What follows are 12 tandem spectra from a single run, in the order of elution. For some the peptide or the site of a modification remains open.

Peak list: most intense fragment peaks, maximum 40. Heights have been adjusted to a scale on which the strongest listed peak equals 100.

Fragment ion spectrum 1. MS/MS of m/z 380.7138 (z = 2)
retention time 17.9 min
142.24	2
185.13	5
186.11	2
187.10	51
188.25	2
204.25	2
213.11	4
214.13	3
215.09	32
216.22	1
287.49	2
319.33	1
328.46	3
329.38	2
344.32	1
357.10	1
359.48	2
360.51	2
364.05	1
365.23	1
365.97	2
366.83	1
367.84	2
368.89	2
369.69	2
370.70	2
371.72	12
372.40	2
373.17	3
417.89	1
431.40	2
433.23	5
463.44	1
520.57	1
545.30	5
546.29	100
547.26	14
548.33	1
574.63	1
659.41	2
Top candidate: TILNN[+0.9840]GK
Match probability: 90%
Intensity explained: 77%
Protein: Carbonic anhydrase 3 (Ca3, P16015)
Residues: 58-64
Ion assignments:
142.24	2 <?>
185.13	5 <?>
186.11	2 <?>
187.10	51 <a2>
188.25	2 <?>
204.25	2 <?>
213.11	4 <?>
214.13	3 <?>
215.09	32 <b2>
216.22	1 <?>
287.49	2 <?>
319.33	1 <?>
328.46	3 <b3>
329.38	2 <?>
344.32	1 <?>
357.10	1 <?>
359.48	2 <?>
360.51	2 <?>
364.05	1 <?>
365.23	1 <?>
365.97	2 <?>
366.83	1 <?>
367.84	2 <?>
368.89	2 <?>
369.69	2 <?>
370.70	2 <?>
371.72	12 <precursor-H2O²⁺>
372.40	2 <?>
373.17	3 <?>
417.89	1 <?>
431.40	2 <?>
433.23	5 <y4>
463.44	1 <?>
520.57	1 <?>
545.30	5 <?>
546.29	100 <y5>
547.26	14 <y5 isotope>
548.33	1 <?>
574.63	1 <?>
659.41	2 <?>

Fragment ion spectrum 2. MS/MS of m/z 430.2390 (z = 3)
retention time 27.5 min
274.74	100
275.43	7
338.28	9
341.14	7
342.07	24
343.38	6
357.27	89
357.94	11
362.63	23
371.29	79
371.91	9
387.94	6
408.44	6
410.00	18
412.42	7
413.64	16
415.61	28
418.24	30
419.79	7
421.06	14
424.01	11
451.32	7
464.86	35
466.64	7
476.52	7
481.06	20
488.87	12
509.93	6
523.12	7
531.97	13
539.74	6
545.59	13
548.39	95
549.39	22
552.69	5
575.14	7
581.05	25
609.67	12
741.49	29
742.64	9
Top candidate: AGAAEK[+57.0215]GVPLYR
Match probability: 45%
Other candidates: AGAAE[+57.0215]KGVPLYR - 20%
Ion assignments, assuming the first:
274.74	100 <y4²⁺>
275.43	7 <?>
338.28	9 <y2>
341.14	7 <?>
342.07	24 <?>
343.38	6 <?>
357.27	89 <?>
357.94	11 <?>
362.63	23 <?>
371.29	79 <b8²⁺>
371.91	9 <?>
387.94	6 <?>
408.44	6 <?>
410.00	18 <?>
412.42	7 <?>
413.64	16 <?>
415.61	28 <?>
418.24	30 <?>
419.79	7 <b9²⁺>
421.06	14 <?>
424.01	11 <?>
451.32	7 <y3>
464.86	35 <?>
466.64	7 <?>
476.52	7 <b10²⁺>
481.06	20 <?>
488.87	12 <?>
509.93	6 <y8²⁺>
523.12	7 <?>
531.97	13 <?>
539.74	6 <?>
545.59	13 <y9²⁺>
548.39	95 <y4>
549.39	22 <y4 isotope>
552.69	5 <?>
575.14	7 <?>
581.05	25 <y10²⁺>
609.67	12 <y11²⁺>
741.49	29 <b8>
742.64	9 <b8 isotope>

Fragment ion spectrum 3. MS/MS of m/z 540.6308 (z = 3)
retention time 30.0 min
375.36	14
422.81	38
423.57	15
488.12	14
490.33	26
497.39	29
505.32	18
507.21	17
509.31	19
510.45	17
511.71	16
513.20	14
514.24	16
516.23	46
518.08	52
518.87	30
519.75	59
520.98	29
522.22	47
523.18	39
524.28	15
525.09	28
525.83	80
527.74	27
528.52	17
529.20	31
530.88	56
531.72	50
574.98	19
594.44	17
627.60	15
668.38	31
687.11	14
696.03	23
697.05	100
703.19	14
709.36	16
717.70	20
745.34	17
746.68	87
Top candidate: KVINDFVEK[+57.0215]GTQGK
Match probability: 15%
Other candidates: [+57.0215]-KVINDFVEKGTQGK - 15%; K[+57.0215]VINDFVEKGTQGK - 10%; KVINDFVE[+57.0215]KGTQGK - 5%
Ion assignments, assuming the first:
375.36	14 <?>
422.81	38 <?>
423.57	15 <?>
488.12	14 <?>
490.33	26 <y5>
497.39	29 <?>
505.32	18 <?>
507.21	17 <?>
509.31	19 <?>
510.45	17 <?>
511.71	16 <?>
513.20	14 <?>
514.24	16 <?>
516.23	46 <?>
518.08	52 <?>
518.87	30 <?>
519.75	59 <?>
520.98	29 <?>
522.22	47 <?>
523.18	39 <?>
524.28	15 <?>
525.09	28 <?>
525.83	80 <y9²⁺>
527.74	27 <?>
528.52	17 <?>
529.20	31 <?>
530.88	56 <?>
531.72	50 <?>
574.98	19 <?>
594.44	17 <b10²⁺>
627.60	15 <?>
668.38	31 <?>
687.11	14 <?>
696.03	23 <?>
697.05	100 <y12²⁺>
703.19	14 <?>
709.36	16 <?>
717.70	20 <?>
745.34	17 <?>
746.68	87 <y13²⁺>

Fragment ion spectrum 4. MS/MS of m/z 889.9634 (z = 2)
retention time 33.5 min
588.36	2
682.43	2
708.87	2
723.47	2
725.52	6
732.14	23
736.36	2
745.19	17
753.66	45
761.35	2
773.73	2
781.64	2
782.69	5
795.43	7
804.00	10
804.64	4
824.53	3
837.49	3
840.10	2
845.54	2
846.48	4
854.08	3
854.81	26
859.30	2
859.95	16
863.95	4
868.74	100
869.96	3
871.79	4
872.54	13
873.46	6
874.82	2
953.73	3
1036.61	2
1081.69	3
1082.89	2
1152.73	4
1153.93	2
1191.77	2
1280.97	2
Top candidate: TATPQQAQEVHEK[+43.0058]LR
Match probability: 80%
Ion assignments:
588.36	2 <?>
682.43	2 <?>
708.87	2 <?>
723.47	2 <?>
725.52	6 <y5>
732.14	23 <?>
736.36	2 <?>
745.19	17 <?>
753.66	45 <y12²⁺>
761.35	2 <?>
773.73	2 <?>
781.64	2 <?>
782.69	5 <?>
795.43	7 <?>
804.00	10 <y13²⁺>
804.64	4 <?>
824.53	3 <y6>
837.49	3 <?>
840.10	2 <?>
845.54	2 <?>
846.48	4 <?>
854.08	3 <?>
854.81	26 <?>
859.30	2 <?>
859.95	16 <?>
863.95	4 <?>
868.74	100 <?>
869.96	3 <?>
871.79	4 <?>
872.54	13 <?>
873.46	6 <?>
874.82	2 <?>
953.73	3 <y7>
1036.61	2 <b10-H2O>
1081.69	3 <y8>
1082.89	2 <?>
1152.73	4 <y9>
1153.93	2 <?>
1191.77	2 <?>
1280.97	2 <?>

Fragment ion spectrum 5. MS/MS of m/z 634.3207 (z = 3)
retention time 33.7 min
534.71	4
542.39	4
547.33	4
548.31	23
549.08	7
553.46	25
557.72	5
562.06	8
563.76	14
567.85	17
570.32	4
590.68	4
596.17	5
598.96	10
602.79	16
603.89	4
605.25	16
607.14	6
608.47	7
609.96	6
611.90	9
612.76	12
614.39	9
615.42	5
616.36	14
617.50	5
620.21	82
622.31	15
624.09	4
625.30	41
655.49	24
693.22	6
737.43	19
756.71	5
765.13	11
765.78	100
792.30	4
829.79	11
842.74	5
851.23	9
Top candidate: [+43.0058]-SIKGYTLPPHC[+57.0215]SRGER
Match probability: 25%
Other candidates: SIK[+43.0058]GYTLPPHC[+57.0215]SRGER - 10%
Ion assignments, assuming the first:
534.71	4 <?>
542.39	4 <?>
547.33	4 <?>
548.31	23 <y9²⁺>
549.08	7 <?>
553.46	25 <y14³⁺>
557.72	5 <?>
562.06	8 <?>
563.76	14 <?>
567.85	17 <?>
570.32	4 <?>
590.68	4 <?>
596.17	5 <?>
598.96	10 <?>
602.79	16 <?>
603.89	4 <?>
605.25	16 <y10²⁺>
607.14	6 <?>
608.47	7 <?>
609.96	6 <?>
611.90	9 <?>
612.76	12 <?>
614.39	9 <?>
615.42	5 <?>
616.36	14 <?>
617.50	5 <?>
620.21	82 <?>
622.31	15 <?>
624.09	4 <?>
625.30	41 <?>
655.49	24 <y11²⁺>
693.22	6 <?>
737.43	19 <?>
756.71	5 <?>
765.13	11 <?>
765.78	100 <y13²⁺>
792.30	4 <?>
829.79	11 <y14²⁺>
842.74	5 <?>
851.23	9 <?>

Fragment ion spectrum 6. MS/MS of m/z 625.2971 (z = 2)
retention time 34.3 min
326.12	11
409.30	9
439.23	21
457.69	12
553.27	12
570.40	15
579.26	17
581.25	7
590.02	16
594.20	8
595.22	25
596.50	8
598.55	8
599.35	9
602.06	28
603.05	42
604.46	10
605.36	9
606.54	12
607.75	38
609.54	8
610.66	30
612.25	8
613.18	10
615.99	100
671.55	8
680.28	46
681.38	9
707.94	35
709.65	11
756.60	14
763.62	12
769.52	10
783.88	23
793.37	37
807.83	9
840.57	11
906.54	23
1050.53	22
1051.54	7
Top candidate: [+57.0215]-AAGSLLTDEC[+57.0215]R
Match probability: 55%
Ion assignments:
326.12	11 <b4-H2O>
409.30	9 <?>
439.23	21 <b5-H2O>
457.69	12 <?>
553.27	12 <?>
570.40	15 <b6>
579.26	17 <y4>
581.25	7 <?>
590.02	16 <?>
594.20	8 <?>
595.22	25 <?>
596.50	8 <?>
598.55	8 <?>
599.35	9 <?>
602.06	28 <?>
603.05	42 <?>
604.46	10 <?>
605.36	9 <?>
606.54	12 <?>
607.75	38 <?>
609.54	8 <?>
610.66	30 <?>
612.25	8 <?>
613.18	10 <?>
615.99	100 <precursor-H2O²⁺>
671.55	8 <b7>
680.28	46 <y5>
681.38	9 <y5 isotope>
707.94	35 <?>
709.65	11 <?>
756.60	14 <?>
763.62	12 <?>
769.52	10 <?>
783.88	23 <?>
793.37	37 <y6>
807.83	9 <?>
840.57	11 <?>
906.54	23 <y7>
1050.53	22 <y9>
1051.54	7 <y9 isotope>

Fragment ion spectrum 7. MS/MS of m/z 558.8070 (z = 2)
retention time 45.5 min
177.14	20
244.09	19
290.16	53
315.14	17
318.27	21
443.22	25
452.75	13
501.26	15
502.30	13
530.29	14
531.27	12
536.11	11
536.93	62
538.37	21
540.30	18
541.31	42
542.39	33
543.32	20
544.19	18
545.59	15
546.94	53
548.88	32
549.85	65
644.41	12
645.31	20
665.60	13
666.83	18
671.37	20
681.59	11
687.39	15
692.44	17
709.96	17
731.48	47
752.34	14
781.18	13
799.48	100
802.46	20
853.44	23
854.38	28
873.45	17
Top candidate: [+57.0215]-FLQENLAPK
Match probability: 55%
Ion assignments:
177.14	20 <a1>
244.09	19 <y2>
290.16	53 <a2>
315.14	17 <y3>
318.27	21 <b2>
443.22	25 <?>
452.75	13 <?>
501.26	15 <?>
502.30	13 <?>
530.29	14 <?>
531.27	12 <?>
536.11	11 <?>
536.93	62 <?>
538.37	21 <?>
540.30	18 <?>
541.31	42 <?>
542.39	33 <y5>
543.32	20 <?>
544.19	18 <?>
545.59	15 <?>
546.94	53 <?>
548.88	32 <?>
549.85	65 <precursor-H2O²⁺>
644.41	12 <?>
645.31	20 <?>
665.60	13 <?>
666.83	18 <?>
671.37	20 <y6 or b5-H2O>
681.59	11 <?>
687.39	15 <?>
692.44	17 <?>
709.96	17 <?>
731.48	47 <?>
752.34	14 <?>
781.18	13 <?>
799.48	100 <y7>
802.46	20 <b6>
853.44	23 <?>
854.38	28 <?>
873.45	17 <b7>

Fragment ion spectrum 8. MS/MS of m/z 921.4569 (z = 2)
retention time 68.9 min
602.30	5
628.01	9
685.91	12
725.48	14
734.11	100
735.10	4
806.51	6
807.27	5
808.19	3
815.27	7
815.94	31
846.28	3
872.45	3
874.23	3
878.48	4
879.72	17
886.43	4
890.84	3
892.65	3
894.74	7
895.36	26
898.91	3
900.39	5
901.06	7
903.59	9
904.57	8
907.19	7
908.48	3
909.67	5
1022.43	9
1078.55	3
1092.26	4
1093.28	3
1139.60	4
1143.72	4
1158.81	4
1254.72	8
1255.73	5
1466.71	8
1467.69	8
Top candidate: VLYPN[+0.9840]DNFFEGKELR
Match probability: 80%
Ion assignments:
602.30	5 <y5>
628.01	9 <y10²⁺>
685.91	12 <?>
725.48	14 <?>
734.11	100 <y12²⁺>
735.10	4 <?>
806.51	6 <?>
807.27	5 <?>
808.19	3 <?>
815.27	7 <?>
815.94	31 <?>
846.28	3 <?>
872.45	3 <?>
874.23	3 <?>
878.48	4 <y7>
879.72	17 <?>
886.43	4 <?>
890.84	3 <?>
892.65	3 <?>
894.74	7 <?>
895.36	26 <?>
898.91	3 <?>
900.39	5 <?>
901.06	7 <?>
903.59	9 <?>
904.57	8 <?>
907.19	7 <?>
908.48	3 <?>
909.67	5 <?>
1022.43	9 <?>
1078.55	3 <?>
1092.26	4 <?>
1093.28	3 <?>
1139.60	4 <y9>
1143.72	4 <?>
1158.81	4 <?>
1254.72	8 <y10>
1255.73	5 <y10 isotope>
1466.71	8 <y12>
1467.69	8 <y12 isotope>

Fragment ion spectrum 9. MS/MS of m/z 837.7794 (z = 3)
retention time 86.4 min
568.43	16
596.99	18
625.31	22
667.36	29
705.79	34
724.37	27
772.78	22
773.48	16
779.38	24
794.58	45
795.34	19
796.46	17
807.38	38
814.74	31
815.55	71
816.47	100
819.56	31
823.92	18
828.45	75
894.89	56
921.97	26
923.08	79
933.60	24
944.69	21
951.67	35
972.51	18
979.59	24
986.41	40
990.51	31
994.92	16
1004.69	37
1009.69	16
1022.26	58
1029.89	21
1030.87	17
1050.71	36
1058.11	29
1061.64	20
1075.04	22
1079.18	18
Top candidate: [+57.0215]-KGLIAAIC[+57.0215]AGPTALLAHEVGFGC[+57.0215]K
Match probability: 10%
Other candidates: K[+57.0215]GLIAAIC[+57.0215]AGPTALLAHEVGFGC[+57.0215]K - 10%; KGLIAAIC[+57.0215]AGPTALLAH[+57.0215]EVGFGC[+57.0215]K - 5%
Ion assignments, assuming the first:
568.43	16 <y5>
596.99	18 <y17³⁺ or b12-H2O²⁺>
625.31	22 <?>
667.36	29 <y6>
705.79	34 <?>
724.37	27 <b7>
772.78	22 <?>
773.48	16 <?>
779.38	24 <y7-NH3 or y15²⁺>
794.58	45 <?>
795.34	19 <?>
796.46	17 <?>
807.38	38 <?>
814.74	31 <y16²⁺>
815.55	71 <?>
816.47	100 <?>
819.56	31 <?>
823.92	18 <?>
828.45	75 <?>
894.89	56 <y17²⁺>
921.97	26 <?>
923.08	79 <b18²⁺>
933.60	24 <y8>
944.69	21 <?>
951.67	35 <?>
972.51	18 <b19²⁺>
979.59	24 <?>
986.41	40 <y19²⁺>
990.51	31 <?>
994.92	16 <?>
1004.69	37 <y9>
1009.69	16 <?>
1022.26	58 <y20²⁺>
1029.89	21 <?>
1030.87	17 <?>
1050.71	36 <?>
1058.11	29 <?>
1061.64	20 <?>
1075.04	22 <b21²⁺>
1079.18	18 <?>

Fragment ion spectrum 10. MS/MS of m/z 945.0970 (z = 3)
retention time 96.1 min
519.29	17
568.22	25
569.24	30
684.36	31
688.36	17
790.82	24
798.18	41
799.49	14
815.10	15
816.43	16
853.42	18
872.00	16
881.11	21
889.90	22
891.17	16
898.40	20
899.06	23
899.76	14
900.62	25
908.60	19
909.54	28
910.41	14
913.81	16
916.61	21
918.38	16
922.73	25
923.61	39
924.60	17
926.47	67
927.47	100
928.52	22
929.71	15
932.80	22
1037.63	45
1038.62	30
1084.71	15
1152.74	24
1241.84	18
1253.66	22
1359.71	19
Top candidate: LDWSHNFTNMLGYTDPQFTELM[+15.9949]R isolated at M+1
Match probability: 55%
Ion assignments:
519.29	17 <?>
568.22	25 <?>
569.24	30 <?>
684.36	31 <?>
688.36	17 <?>
790.82	24 <b13²⁺>
798.18	41 <?>
799.49	14 <?>
815.10	15 <?>
816.43	16 <?>
853.42	18 <?>
872.00	16 <?>
881.11	21 <?>
889.90	22 <?>
891.17	16 <?>
898.40	20 <b15²⁺>
899.06	23 <?>
899.76	14 <?>
900.62	25 <b7>
908.60	19 <?>
909.54	28 <?>
910.41	14 <?>
913.81	16 <?>
916.61	21 <y15²⁺>
918.38	16 <?>
922.73	25 <?>
923.61	39 <?>
924.60	17 <?>
926.47	67 <?>
927.47	100 <?>
928.52	22 <?>
929.71	15 <?>
932.80	22 <?>
1037.63	45 <y8>
1038.62	30 <y8 isotope>
1084.71	15 <b18²⁺>
1152.74	24 <y9>
1241.84	18 <?>
1253.66	22 <y10>
1359.71	19 <b11>

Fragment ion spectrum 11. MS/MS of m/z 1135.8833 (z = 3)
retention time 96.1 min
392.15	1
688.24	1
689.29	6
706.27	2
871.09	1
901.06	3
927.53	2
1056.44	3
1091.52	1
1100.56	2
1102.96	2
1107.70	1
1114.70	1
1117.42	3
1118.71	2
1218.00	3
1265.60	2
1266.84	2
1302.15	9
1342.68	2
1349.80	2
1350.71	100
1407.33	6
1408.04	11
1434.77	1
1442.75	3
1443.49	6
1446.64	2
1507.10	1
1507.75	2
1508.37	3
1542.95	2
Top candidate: C[+57.0215]C[+57.0215]AEANPPAC[+57.0215]YGTVLAEFQPLVEEPKNLVK isolated at M+1
Match probability: 80%
Other candidates: C[+57.0215]C[+57.0215]AEANPPAC[+57.0215]YGTVLAEFQPLVEEPKN[+0.9840]LVK - 5%
Protein: Albumin (Alb, P07724)
Residues: 384-413
Ion assignments, assuming the first:
392.15	1 <b3>
688.24	1 <?>
689.29	6 <b6-NH3>
706.27	2 <b6>
871.09	1 <?>
901.06	3 <?>
927.53	2 <y16²⁺>
1056.44	3 <y19²⁺>
1091.52	1 <?>
1100.56	2 <?>
1102.96	2 <?>
1107.70	1 <?>
1114.70	1 <?>
1117.42	3 <?>
1118.71	2 <?>
1218.00	3 <y21²⁺>
1265.60	2 <y11>
1266.84	2 <?>
1302.15	9 <y23²⁺>
1342.68	2 <?>
1349.80	2 <?>
1350.71	100 <y24²⁺>
1407.33	6 <y25²⁺>
1408.04	11 <?>
1434.77	1 <?>
1442.75	3 <y26²⁺>
1443.49	6 <?>
1446.64	2 <?>
1507.10	1 <?>
1507.75	2 <y27²⁺>
1508.37	3 <?>
1542.95	2 <y28²⁺>

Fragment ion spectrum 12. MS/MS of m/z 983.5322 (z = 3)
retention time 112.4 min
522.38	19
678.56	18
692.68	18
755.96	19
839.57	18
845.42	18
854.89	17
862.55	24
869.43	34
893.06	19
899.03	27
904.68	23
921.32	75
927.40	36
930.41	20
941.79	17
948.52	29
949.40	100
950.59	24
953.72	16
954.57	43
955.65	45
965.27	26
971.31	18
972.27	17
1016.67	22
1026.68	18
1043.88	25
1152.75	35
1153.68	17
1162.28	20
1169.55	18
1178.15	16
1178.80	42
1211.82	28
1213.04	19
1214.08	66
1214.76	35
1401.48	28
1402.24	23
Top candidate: TIVAINKDPEAPIFQ[+0.9840]VADYGIVADLFK
Match probability: 40%
Other candidates: TIVAIN[+0.9840]KDPEAPIFQVADYGIVADLFK - 10%; TIVAINKDPEAPIFQVADYGIVADLFK isolated at M+1 - 10%
Ion assignments, assuming the first:
522.38	19 <y4>
678.56	18 <?>
692.68	18 <y6>
755.96	19 <?>
839.57	18 <?>
845.42	18 <?>
854.89	17 <?>
862.55	24 <y8>
869.43	34 <b16²⁺>
893.06	19 <?>
899.03	27 <y16²⁺>
904.68	23 <?>
921.32	75 <?>
927.40	36 <?>
930.41	20 <?>
941.79	17 <?>
948.52	29 <?>
949.40	100 <?>
950.59	24 <?>
953.72	16 <b18-H2O²⁺>
954.57	43 <?>
955.65	45 <?>
965.27	26 <?>
971.31	18 <?>
972.27	17 <?>
1016.67	22 <?>
1026.68	18 <?>
1043.88	25 <?>
1152.75	35 <b11>
1153.68	17 <b11 isotope>
1162.28	20 <?>
1169.55	18 <y21²⁺ or b22-H2O²⁺>
1178.15	16 <?>
1178.80	42 <b22²⁺>
1211.82	28 <y11>
1213.04	19 <?>
1214.08	66 <b23²⁺>
1214.76	35 <?>
1401.48	28 <?>
1402.24	23 <?>

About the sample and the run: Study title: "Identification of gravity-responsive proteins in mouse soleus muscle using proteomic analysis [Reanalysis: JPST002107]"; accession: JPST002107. The sample comes from Mus musculus. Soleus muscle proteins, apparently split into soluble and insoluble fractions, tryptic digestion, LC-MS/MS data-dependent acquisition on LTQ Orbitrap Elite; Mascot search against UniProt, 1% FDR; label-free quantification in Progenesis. Proteolytic enzyme: trypsin. The peptide ions were fragmented by CID; the mass spectrometer was LTQ Orbitrap Elite. The fragment scans are low resolution (about ±0.5 m/z).